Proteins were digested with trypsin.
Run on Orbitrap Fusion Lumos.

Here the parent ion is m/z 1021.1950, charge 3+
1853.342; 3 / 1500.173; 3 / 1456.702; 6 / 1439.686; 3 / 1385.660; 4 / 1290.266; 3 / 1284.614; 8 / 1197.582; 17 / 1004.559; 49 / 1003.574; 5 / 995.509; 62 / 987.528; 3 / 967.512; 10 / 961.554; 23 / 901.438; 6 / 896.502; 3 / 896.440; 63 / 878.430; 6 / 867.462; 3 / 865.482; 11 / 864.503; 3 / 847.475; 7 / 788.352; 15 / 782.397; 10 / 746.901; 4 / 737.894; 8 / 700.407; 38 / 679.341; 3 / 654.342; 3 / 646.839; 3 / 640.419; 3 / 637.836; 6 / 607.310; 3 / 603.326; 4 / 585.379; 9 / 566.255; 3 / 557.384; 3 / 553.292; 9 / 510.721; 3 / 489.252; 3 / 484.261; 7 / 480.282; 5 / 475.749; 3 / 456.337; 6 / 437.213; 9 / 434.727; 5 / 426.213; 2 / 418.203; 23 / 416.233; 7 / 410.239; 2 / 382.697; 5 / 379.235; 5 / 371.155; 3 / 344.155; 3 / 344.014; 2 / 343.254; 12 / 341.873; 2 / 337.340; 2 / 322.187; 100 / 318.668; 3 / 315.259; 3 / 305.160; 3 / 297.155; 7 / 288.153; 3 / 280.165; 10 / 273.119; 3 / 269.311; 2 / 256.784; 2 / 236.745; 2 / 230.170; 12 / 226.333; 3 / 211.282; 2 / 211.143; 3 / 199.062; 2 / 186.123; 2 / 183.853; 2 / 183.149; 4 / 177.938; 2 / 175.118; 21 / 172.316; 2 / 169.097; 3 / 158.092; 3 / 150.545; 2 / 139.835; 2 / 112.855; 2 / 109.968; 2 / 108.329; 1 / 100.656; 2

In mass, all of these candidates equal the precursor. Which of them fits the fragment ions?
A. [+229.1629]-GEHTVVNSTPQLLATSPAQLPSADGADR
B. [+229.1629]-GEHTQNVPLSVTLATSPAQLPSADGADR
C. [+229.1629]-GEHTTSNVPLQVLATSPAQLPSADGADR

[+229.1629]-GEHTQNVPLSVTLATSPAQLPSADGADR, labeled B.

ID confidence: 0.99
Marked peaks:
158.092 → y1-NH3
169.097 → PA internal
175.118 → y1
183.149 → PL-CO internal
211.143 → PL internal
230.170 → intact tag
273.119 → y2-NH3
288.153 → SVT internal
297.155 → PAQ internal
318.668 → b4-H2O++
344.155 → y3-NH3
371.155 → PSAD internal
382.697 → b5-H2O++
410.239 → PAQL internal
416.233 → b2
418.203 → y4
489.252 → b7-H2O++
553.292 → b3
603.326 → b9++
637.836 → b10-H2O++
646.839 → b10++
654.342 → b4
737.894 → b12-H2O++
746.901 → b12++
782.397 → b5
788.352 → y8
878.430 → b6-H2O
896.440 → b6
901.438 → y9
967.512 → a7
995.509 → b7
1197.582 → y12
1284.614 → y13
1385.660 → y14
1456.702 → y15